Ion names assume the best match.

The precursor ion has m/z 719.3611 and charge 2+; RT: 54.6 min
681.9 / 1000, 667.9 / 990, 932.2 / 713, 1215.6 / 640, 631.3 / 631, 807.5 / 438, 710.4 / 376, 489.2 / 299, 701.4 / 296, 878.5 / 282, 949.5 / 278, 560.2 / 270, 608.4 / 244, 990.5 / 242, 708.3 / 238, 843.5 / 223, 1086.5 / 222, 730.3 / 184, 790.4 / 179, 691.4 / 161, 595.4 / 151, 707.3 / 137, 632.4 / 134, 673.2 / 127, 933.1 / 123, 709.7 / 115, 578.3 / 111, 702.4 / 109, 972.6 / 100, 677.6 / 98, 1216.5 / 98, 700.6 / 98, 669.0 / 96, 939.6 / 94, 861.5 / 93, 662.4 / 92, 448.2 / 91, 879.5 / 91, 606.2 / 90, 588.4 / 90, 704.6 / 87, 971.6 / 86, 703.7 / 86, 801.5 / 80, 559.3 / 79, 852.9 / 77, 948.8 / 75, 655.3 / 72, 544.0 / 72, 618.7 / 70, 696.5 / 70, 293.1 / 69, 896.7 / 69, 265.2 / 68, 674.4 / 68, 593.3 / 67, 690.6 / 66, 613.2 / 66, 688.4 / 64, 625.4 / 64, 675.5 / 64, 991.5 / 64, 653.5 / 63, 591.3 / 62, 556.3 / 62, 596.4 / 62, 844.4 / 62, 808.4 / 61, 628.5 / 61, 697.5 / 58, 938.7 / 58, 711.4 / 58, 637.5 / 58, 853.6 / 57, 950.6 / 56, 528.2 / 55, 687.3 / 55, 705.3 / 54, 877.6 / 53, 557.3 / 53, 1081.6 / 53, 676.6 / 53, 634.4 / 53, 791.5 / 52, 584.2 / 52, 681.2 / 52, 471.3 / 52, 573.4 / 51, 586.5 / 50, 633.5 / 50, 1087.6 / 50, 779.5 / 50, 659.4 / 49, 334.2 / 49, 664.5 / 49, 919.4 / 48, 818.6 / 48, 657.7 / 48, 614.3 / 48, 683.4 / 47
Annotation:
ion	m/z
y4	489.2
y5 +A	560.2
y6 +A	631.3
y7 +V	730.3
y8 +L	843.5
y9 +F	990.5
b4	448.2
b5 +F	595.4
b6 +L	708.3
b7 +V	807.5
b8 +A	878.5
b9 +A	949.5
b10 +H	1086.5
b11 +E	1215.6
b11++	608.4
y3-H2O	334.2
y4-H2O	471.3
y6-H2O	613.2
b5-NH3	578.3
b6-NH3	691.4
b7-NH3	790.4
b8-NH3	861.5
a7	779.5
b12++ or y12-H2O++	681.9
precursor-H2O++	710.4
b5 iso1	596.4
y6 iso1	632.4
b7-NH3 iso1	791.5
b7 iso1	808.4
y8 iso1	844.4
b8 iso1	879.5
b9 iso1	950.6
y9 iso1	991.5
b10 iso1	1087.6
b11 iso1	1216.5
Sequence: GYNLFLVAAHEFG
How sure: near certain
Mods: none; Molecular formula: C69H96N16O18; Monoisotopic mass: 1436.7089 Da; Mass error: -0.8 ppm; Intensity explained: 53%; Bonds covered: 8 of 12; Observed mass: 1436.708 Da; Specificity: one end was not made by the enzyme; Stretches of unproven order: G1-L4, F12-G13

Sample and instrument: Experimental condition: run type: standard; material: synthetic tryptic peptide pool. Mass spectrometer: Orbitrap Fusion ETD. Fragmentation method: CID. MS2 resolution: low (0.5 m/z tolerance). No biological sample was used; the peptides were synthesised.